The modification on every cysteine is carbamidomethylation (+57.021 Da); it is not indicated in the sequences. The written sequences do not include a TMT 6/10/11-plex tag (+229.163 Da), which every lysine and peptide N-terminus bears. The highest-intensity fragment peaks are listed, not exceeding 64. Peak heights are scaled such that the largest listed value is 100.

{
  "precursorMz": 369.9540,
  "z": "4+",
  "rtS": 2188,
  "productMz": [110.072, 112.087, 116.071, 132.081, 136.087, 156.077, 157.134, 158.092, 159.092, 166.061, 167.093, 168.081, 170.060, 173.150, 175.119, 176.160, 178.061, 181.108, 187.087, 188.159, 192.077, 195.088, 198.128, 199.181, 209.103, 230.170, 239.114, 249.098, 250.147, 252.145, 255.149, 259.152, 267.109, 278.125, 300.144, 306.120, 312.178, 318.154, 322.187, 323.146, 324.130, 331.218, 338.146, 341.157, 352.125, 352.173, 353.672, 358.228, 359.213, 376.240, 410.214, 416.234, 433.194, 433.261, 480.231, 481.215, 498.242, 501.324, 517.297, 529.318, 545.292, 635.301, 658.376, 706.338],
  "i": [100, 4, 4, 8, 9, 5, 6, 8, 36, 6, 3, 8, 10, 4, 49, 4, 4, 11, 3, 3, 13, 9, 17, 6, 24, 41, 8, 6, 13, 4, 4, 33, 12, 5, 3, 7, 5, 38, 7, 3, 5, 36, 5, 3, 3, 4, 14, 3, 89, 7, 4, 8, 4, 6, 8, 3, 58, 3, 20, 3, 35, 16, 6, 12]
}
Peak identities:
- y1 +R, 175.119
- y2 +H, 312.178
- y4 +EG, 498.242
- y5 +H, 635.301
- y5^2, 318.154
- y6 +A, 706.338
- y6^2, 353.672
- y7^2 +L, 410.214
- b1 +E, 359.213
- b2 +W, 545.292
- b3 +L, 658.376
- y1-17, 158.092
- y3-17, 352.173
- y4-18, 480.231
- y4-17, 481.215
- a1, 331.218
- a2, 517.297
- int(GH-28), 167.093
- int(AH-28), 181.108
- int(GH), 195.088
- int(AH), 209.103
- int(HE-28), 239.114
- int(HE-18), 249.098
- int(HE), 267.109
- int(HEG-18), 306.120
- int(LAH), 322.187
- int(HEG), 324.130
- int(AHE), 338.146
- immonium H, 110.072
- immonium R-17, 112.087
- immonium W, 159.092
- cleaved tag, 230.170
Candidates: {"EWLLAHEGHR": 0.99}
Modifications: only the fixed ones
Molecular formula: C64[13C]4H102N19[15N]O17
Precursor error: +2.2 ppm
Explained intensity: 76%
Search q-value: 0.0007
Taxon: Homo sapiens
Order not shown by the fragments: E7-G8

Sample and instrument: The analysed material came from Homo sapiens. Experimental condition: run type: fraction series; material: cells; fraction: 5. Peptides were produced with trypsin as the protease. How were the spectra acquired? On Q Exactive HF, using HCD.